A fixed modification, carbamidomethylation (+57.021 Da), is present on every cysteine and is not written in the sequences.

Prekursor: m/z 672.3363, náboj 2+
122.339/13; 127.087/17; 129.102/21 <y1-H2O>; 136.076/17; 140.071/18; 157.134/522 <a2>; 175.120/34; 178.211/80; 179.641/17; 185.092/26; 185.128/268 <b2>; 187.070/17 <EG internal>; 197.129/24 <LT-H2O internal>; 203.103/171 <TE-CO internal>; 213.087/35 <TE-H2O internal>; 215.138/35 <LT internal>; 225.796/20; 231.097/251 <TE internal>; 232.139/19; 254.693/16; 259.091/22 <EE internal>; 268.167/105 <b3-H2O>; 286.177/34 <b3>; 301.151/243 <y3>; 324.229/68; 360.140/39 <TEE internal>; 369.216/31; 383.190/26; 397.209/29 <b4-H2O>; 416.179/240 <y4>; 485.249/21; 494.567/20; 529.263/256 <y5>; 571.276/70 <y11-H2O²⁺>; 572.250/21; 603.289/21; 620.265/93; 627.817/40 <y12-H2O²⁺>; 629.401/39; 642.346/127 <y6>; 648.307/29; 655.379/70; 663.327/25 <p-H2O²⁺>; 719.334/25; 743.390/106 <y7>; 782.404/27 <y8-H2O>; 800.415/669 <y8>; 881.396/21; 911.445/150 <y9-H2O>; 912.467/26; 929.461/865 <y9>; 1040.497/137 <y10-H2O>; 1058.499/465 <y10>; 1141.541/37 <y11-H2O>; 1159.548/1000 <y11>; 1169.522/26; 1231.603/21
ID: ALTEEGTLLDGN(-nh3)K (75%) or something else (25%)

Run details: Species in the dataset: Spodoptera frugiperda and Trichoplusia ni. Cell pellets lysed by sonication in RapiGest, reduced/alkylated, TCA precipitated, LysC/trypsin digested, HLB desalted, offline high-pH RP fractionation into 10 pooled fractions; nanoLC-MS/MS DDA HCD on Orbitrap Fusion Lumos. The sample: strain: High Five; material: cells; extract: tryptic peptides, high pH reversed-phase prefractionated; method: MaxQuant Andromeda peak list, HCD FTMS. Enzyme used for proteolysis: trypsin. The peak lists were processed by MaxQuant, which moves fragments of known charge to their 1+ m/z.